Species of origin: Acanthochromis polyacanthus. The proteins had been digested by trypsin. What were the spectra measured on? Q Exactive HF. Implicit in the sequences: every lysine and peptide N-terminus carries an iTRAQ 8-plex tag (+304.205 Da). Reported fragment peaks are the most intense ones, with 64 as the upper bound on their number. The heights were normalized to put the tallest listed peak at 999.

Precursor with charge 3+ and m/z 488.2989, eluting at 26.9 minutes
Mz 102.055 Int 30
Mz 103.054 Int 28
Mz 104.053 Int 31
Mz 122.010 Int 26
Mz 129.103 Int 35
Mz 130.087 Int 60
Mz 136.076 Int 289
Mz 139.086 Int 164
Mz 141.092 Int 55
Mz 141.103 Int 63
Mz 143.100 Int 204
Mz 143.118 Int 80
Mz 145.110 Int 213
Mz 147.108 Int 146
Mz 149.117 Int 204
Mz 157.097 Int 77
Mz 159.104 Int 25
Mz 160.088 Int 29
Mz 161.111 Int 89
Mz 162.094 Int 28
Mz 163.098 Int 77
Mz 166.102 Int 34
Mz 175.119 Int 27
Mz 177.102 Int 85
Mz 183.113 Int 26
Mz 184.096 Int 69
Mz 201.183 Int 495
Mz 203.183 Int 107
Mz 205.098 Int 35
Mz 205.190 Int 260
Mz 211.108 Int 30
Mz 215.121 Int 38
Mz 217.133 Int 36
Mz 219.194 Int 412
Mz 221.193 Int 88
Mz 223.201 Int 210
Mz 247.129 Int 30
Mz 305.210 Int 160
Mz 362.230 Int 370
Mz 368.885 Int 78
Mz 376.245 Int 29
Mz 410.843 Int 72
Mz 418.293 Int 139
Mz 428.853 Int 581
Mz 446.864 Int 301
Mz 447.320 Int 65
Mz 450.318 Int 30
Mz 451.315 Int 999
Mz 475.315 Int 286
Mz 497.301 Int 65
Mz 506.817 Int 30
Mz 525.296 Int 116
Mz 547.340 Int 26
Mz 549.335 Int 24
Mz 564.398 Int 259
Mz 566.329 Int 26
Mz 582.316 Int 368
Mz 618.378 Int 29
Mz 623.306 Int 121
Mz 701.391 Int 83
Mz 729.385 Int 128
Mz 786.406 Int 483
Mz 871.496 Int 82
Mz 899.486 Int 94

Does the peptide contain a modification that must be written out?
No, none.

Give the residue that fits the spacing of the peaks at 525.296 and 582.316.
The distance between the peaks is 57.020, which fits the residue mass of glycine (G), 57.021.

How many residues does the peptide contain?
Peptide length = 8 residues.

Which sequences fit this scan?
GYGFGLIK [confident, 99%]

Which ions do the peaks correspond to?
imm. Y	136.076
cleaved tag	305.210
b1	362.230
y1	451.315
a2	497.301
b2	525.296
y2	564.398
b3	582.316
a4	701.391
b4	729.385
b5	786.406
a6	871.496
b6	899.486

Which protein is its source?
Non-selective voltage-gated ion channel VDAC1 (A0A3Q1FGM4), residues 21 to 28.

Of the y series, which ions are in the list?
y1 and y2.